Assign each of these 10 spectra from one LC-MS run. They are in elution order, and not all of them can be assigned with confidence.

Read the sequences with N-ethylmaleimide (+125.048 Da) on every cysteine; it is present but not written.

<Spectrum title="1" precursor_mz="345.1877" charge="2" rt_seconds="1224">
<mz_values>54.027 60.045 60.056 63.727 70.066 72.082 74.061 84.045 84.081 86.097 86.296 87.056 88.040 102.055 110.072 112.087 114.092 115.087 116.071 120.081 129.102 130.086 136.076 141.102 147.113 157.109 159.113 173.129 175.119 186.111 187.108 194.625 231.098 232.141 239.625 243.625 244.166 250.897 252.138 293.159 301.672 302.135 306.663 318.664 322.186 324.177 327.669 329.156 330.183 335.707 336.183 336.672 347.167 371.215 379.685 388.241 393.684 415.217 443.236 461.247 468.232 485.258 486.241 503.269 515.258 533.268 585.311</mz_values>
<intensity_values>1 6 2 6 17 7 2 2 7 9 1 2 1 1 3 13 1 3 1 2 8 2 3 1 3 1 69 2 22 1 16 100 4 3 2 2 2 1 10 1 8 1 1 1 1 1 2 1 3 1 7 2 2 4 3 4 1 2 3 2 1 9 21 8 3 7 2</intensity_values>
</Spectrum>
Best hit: no peptide assigned

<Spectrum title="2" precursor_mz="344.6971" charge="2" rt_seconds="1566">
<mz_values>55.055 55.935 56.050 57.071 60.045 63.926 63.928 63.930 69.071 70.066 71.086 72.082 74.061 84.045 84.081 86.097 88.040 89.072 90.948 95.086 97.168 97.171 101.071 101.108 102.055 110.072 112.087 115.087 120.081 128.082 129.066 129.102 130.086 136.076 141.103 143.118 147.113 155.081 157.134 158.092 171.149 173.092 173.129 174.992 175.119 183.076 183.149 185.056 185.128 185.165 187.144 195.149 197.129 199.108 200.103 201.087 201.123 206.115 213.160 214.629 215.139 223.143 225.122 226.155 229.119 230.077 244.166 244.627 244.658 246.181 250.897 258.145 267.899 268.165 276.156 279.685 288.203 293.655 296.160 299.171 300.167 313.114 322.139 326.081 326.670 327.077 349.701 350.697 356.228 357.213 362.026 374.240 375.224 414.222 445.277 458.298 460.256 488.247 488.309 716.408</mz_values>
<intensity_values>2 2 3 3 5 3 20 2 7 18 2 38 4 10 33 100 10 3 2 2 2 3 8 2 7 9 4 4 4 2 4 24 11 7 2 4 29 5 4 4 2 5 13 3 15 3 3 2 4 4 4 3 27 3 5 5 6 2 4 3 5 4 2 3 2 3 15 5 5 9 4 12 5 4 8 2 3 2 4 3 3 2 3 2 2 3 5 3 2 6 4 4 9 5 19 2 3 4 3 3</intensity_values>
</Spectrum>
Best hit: no peptide assigned

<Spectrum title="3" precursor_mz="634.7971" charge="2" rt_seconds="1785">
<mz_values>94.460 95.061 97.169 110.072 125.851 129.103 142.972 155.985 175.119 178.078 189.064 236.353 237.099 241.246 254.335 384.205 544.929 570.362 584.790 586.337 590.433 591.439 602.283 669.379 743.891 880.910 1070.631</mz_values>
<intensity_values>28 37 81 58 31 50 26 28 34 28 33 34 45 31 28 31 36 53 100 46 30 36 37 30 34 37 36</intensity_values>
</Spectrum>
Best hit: unknown

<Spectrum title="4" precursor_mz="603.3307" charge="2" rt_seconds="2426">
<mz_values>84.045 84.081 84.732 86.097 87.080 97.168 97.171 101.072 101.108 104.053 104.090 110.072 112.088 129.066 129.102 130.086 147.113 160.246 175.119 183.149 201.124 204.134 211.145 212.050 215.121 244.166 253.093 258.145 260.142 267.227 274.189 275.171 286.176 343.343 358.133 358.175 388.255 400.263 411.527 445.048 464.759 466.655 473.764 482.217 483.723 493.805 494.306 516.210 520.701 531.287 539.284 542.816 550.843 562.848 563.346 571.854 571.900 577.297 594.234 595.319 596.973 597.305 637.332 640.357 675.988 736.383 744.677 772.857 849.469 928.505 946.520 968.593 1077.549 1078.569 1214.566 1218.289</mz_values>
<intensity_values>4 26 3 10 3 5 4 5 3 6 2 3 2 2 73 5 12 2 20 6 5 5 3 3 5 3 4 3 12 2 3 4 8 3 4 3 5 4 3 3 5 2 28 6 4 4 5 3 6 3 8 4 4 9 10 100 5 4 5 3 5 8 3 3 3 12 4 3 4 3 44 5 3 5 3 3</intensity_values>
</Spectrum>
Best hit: KMPLTATQSTK (85%)
PTMs: none | Bonds covered: 5 of 10 | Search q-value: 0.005 | Taxon: Drosophila melanogaster | Order not fixed by the main ion series: T5-T10
Fragment matches:
ion	m/z
immonium Q-NH3	84.045
immonium K-NH3	84.081
immonium L/I	86.097
immonium Q	101.072
a1+	101.108
immonium M	104.053
y1-H2O+	129.102
y1-NH3+	130.086
y1+	147.113
b2+	260.142
internal LTA	286.176
y9-H2O++	464.759
y9++	473.764
y10++	539.284
y7+	736.383
y8+	849.469
y9-H2O+	928.505
y9+	946.520

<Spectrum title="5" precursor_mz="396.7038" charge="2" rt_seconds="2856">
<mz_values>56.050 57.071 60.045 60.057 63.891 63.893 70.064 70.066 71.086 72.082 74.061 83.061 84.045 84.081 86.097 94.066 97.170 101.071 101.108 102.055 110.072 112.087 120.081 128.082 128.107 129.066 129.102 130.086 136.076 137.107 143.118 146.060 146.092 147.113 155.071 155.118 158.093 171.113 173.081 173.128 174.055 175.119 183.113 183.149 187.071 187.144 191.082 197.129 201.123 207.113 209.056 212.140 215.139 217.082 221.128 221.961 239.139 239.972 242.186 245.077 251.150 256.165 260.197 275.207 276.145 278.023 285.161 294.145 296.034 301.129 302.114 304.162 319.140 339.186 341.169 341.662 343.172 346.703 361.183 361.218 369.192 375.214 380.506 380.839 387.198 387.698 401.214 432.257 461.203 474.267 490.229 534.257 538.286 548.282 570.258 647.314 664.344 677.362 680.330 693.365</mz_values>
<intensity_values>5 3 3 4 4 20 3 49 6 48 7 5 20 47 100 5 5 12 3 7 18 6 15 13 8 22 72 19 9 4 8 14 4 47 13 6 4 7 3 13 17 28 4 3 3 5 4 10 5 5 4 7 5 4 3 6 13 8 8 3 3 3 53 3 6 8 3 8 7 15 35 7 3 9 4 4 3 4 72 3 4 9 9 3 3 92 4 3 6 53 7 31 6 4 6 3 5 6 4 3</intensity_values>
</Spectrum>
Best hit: no confident match

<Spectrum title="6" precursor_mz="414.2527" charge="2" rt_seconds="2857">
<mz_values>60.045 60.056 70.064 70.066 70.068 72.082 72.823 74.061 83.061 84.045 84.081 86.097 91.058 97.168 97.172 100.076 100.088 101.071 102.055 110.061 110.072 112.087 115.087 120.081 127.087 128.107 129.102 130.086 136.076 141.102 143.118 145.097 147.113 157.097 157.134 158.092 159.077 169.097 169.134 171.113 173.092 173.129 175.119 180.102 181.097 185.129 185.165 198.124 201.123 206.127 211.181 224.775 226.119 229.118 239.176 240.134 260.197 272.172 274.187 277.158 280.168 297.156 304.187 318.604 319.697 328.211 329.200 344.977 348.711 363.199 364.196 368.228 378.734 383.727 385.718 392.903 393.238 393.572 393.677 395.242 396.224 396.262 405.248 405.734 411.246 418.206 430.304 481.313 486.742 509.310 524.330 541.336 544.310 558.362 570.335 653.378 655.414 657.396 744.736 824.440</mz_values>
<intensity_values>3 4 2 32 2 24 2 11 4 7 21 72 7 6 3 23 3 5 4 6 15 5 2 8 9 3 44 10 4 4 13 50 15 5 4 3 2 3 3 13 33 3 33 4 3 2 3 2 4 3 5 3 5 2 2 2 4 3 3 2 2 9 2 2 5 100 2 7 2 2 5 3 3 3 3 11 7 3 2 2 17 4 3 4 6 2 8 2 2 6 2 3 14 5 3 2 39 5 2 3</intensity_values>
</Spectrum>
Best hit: ATPQAVIK (90%)
PTMs: none | Bonds covered: 6 of 7 | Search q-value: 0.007 | Taxon: Drosophila melanogaster | Order not fixed by the main ion series: A5-V6
Fragment matches:
ion	m/z
immonium P	70.066
immonium V	72.082
immonium T	74.061
immonium Q-NH3	84.045
immonium K-NH3	84.081
immonium L/I	86.097
immonium Q	101.071
y1-H2O+	129.102
y1-NH3+	130.086
internal AV-CO	143.118
a2+	145.097
y1+	147.113
internal AV	171.113
b2+	173.092
internal PQ-CO	198.124
internal PQ	226.119
y2+	260.197
internal PQA	297.156
y6-NH3++	319.697
y6++	328.211
y7++	378.734
internal PQAV	396.224
prec-H2O++	405.248
y4+	430.304
internal PQAVI	509.310
y5-NH3+	541.336
y5+	558.362
y6+	655.414

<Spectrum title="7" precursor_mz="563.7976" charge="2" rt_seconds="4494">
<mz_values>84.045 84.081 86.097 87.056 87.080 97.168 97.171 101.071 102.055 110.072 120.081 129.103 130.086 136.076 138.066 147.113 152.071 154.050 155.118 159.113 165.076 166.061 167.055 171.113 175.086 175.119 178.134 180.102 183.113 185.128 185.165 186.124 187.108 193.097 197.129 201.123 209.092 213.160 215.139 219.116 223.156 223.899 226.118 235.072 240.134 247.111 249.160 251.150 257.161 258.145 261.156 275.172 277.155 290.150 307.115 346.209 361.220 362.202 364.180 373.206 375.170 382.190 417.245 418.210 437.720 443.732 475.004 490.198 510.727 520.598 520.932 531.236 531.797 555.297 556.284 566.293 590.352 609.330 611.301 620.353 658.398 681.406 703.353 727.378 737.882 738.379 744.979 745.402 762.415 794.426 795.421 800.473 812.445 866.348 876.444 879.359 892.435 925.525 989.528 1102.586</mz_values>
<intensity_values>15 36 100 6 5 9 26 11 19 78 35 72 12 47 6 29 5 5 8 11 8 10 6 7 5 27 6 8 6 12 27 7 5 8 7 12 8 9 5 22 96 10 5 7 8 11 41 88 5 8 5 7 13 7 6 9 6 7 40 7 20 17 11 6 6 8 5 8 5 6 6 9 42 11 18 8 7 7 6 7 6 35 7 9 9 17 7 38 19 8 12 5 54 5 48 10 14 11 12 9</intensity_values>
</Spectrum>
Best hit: HIMPM(+15.99)ALAAR (45%)
Fragment matches:
ion	m/z
immonium L/I	86.097
immonium H	110.072
y1+	175.119
a2+	223.156
b2+	251.150
b3-H2O+	364.180
y7++	373.206
b3+	382.190
prec-CH4SO++	531.797
y7-CH4SO+	681.406
y7+	745.402
y8-CH4SO+	812.445
y8+	876.444
y9-CH4SO+	925.525
y9+	989.528

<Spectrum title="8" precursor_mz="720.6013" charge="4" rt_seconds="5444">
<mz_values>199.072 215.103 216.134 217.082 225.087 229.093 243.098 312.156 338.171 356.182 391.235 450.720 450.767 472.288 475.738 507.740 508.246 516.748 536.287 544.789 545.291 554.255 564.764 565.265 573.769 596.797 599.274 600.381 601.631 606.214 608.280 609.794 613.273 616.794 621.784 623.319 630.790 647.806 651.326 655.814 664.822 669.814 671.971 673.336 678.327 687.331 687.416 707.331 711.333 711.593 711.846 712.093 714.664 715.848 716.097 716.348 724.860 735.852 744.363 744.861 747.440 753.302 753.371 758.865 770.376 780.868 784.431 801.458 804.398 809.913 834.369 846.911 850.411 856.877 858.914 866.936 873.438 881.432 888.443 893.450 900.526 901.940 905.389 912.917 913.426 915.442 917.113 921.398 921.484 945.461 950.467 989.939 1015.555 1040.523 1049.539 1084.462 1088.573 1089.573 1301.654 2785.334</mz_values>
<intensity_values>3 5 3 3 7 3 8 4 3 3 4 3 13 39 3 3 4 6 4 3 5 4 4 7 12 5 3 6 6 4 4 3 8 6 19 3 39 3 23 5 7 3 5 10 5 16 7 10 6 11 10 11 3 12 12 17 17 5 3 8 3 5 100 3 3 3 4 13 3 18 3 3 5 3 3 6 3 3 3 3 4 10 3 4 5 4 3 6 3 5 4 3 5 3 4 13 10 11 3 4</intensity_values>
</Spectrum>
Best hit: unidentified

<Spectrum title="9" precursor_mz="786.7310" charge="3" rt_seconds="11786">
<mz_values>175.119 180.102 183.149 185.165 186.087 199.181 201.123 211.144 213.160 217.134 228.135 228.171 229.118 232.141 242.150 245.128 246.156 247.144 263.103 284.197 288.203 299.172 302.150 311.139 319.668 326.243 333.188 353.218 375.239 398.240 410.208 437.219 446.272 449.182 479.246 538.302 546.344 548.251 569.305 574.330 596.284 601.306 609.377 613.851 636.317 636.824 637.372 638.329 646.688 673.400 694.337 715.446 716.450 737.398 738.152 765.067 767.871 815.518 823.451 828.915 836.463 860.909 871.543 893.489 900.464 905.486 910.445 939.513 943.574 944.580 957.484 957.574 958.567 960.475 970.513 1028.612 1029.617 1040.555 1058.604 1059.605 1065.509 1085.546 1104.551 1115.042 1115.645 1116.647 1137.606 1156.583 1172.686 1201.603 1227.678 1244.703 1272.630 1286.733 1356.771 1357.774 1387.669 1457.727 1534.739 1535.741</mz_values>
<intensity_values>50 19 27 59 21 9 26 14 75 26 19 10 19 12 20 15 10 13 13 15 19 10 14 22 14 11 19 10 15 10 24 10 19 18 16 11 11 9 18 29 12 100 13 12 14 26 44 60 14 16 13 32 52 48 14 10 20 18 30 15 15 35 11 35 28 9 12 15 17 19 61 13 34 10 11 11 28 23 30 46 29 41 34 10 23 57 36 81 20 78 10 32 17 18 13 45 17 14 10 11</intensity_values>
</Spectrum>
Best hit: KVFYVWFDAPFGYVSM(+15.99)TKR picked at isotope +1 (90%)
PTMs: oxidation on M16 | Bonds covered: 15 of 18 | Order not fixed by the main ion series: S15-K18
Fragment matches:
ion	m/z
y1+	175.119
b2-NH3+	211.144
b2+	228.171
internal PFG	302.150
y5++	319.668
b3+	375.239
internal VFY	410.208
internal WFD	449.182
y8++	479.246
b4+	538.302
internal VWFD	548.251
y10-CH4SO++	569.305
y5-CH4SO+	574.330
internal FYVW	596.284
y10++	601.306
a5+	609.377
y11++	636.824
b5+	637.372
y5+	638.329
y6-CH4SO+	673.400
y12++	694.337
y6+	737.398
prec-CH4SO+++	765.067
y13++	767.871
b6+	823.451
y14-CH4SO++	828.915
y7-CH4SO+	836.463
y14++	860.909
y8-CH4SO+	893.489
y7+	900.464
y15++	910.445
y8+	957.484
b7+	970.513
y9-CH4SO+	1040.555
y17++	1065.509
b8+	1085.546
y9+	1104.551
y18++	1115.042
y10-CH4SO+	1137.606
b9+	1156.583
y10+	1201.603
y11+	1272.630
y12+	1387.669
b12+	1457.727
y13+	1534.739
y13+ isotope	1535.741

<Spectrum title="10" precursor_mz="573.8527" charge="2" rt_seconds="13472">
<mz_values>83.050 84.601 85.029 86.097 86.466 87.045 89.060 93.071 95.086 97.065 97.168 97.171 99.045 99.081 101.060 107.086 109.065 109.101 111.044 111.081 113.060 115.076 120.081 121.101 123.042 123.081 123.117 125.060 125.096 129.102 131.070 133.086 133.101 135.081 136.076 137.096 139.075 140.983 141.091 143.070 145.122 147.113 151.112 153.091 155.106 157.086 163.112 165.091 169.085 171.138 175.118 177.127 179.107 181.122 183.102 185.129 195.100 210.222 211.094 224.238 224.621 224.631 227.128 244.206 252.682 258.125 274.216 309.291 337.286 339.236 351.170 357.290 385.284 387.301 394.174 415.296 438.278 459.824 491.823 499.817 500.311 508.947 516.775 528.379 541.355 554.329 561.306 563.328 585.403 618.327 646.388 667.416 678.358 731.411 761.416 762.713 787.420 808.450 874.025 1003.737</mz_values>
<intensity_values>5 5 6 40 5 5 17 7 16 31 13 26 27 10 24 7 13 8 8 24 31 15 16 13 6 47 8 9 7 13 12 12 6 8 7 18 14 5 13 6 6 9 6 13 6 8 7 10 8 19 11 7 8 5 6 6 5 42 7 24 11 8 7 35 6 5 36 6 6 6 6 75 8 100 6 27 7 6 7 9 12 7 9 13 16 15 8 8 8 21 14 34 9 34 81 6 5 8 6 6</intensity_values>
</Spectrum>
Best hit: no peptide assigned

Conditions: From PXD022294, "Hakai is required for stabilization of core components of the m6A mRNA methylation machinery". Taxonomy: Drosophila melanogaster. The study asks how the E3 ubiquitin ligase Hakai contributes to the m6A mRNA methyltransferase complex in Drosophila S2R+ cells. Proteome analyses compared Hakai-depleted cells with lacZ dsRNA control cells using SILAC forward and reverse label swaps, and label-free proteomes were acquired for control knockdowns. Experimental condition: strain: S2R+; material: cells; genotype: control knockdown (lacZ dsRNA). Digestion was done with trypsin. Fragmentation was carried out by HCD, with Q Exactive Plus as the instrument.